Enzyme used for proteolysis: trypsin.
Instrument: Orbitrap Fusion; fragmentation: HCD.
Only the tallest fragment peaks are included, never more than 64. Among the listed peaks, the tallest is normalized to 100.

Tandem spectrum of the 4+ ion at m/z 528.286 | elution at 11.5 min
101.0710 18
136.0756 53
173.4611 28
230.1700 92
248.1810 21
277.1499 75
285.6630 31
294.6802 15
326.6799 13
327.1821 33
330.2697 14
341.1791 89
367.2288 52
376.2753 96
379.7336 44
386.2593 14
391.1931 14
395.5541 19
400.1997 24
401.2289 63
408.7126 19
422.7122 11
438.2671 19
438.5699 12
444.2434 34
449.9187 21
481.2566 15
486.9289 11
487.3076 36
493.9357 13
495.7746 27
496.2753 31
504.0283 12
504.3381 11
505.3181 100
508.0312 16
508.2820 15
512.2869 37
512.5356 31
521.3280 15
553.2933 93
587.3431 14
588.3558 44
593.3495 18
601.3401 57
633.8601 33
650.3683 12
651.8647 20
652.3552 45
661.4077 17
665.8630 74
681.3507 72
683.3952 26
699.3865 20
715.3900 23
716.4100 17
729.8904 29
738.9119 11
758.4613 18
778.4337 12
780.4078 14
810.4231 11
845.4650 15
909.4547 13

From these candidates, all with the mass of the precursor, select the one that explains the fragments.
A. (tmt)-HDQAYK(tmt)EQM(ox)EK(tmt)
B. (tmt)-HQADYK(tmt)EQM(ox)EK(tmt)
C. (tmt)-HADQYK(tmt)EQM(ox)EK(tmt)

C fits best.

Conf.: firm
Peak identities: 505.32 (y_2), 376.28 (y_1), 553.29 (b_3), 230.17 (intact tag), 341.18 (b_4²⁺), 277.15 (b_3²⁺), 665.86 (b_7²⁺), 681.35 (b_4), 401.23 (b_6³⁺), 601.34 (b_6²⁺), 136.08 (immonium Y), 367.23 (b_1), 652.36 (y_3), 588.36 (y_3-CH4SO), 512.29 (precursor-CH4SO⁴⁺), 487.31 (y_2-H2O), 444.24 (b_7³⁺), 633.86 (y_6²⁺), 512.54 (precursor-CH4SO⁴⁺ M+1), 729.89 (b_8²⁺), 683.40 (y_7-CH4SO²⁺), 715.39 (y_7²⁺), 438.27 (b_2), 101.07 (immonium Q), 716.41 (y_4-CH4SO), 521.33 (YK(tmt) internal), 294.68 (y_3-CH4SO²⁺), 780.41 (y_4), 326.68 (y_3²⁺), 909.45 (y_5), 650.37 (YK(tmt)E internal), 778.43 (QYK(tmt)E internal), 422.71 (b_5²⁺), 486.93 (b_8³⁺)